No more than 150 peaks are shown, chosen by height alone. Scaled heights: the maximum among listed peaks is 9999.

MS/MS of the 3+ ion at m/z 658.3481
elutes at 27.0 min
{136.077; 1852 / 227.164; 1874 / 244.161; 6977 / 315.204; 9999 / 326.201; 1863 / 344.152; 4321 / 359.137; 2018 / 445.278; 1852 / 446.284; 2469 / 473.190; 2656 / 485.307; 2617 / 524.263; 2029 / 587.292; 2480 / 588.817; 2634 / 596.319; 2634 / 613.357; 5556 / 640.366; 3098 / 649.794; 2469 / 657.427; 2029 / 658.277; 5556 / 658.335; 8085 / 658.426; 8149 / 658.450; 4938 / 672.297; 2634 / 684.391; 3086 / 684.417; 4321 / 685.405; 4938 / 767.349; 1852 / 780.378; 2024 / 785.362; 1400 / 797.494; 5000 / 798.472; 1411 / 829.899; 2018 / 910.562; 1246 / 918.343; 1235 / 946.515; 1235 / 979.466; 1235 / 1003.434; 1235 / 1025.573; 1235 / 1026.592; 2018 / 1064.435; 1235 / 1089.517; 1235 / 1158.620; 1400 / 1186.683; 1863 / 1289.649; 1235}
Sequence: DDLEAGALYDLLAQAVAPK [0.99]
Modifications: none; Monoisotopic mass: 1972.0153 Da; Mass error: +3.6 ppm; Explained intensity: 39%; Order not shown by the fragments: D1-L3, A5-A7, Y9-D10, A15-V16, P18-K19
What each peak is:
ion	m/z
Imm-Y	136.077
y2+	244.161
y3+	315.204
b3+	344.152
b4+	473.190
y5+	485.307
y6+	613.357
b7+	672.297
y7+	684.417
b8-H2O+	767.349
b8+	785.362
y8+	797.494
y9+	910.562
b12+	1289.649

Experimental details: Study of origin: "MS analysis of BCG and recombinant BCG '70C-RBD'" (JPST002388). Experimental condition: organism: Mycobacterium bovis BCG; medium: Sauton medium; extract: SDS-PAGE gel band, in-gel trypsin digest. The proteins were cleaved with trypsin. The mass spectrometer was TripleTOF 5600.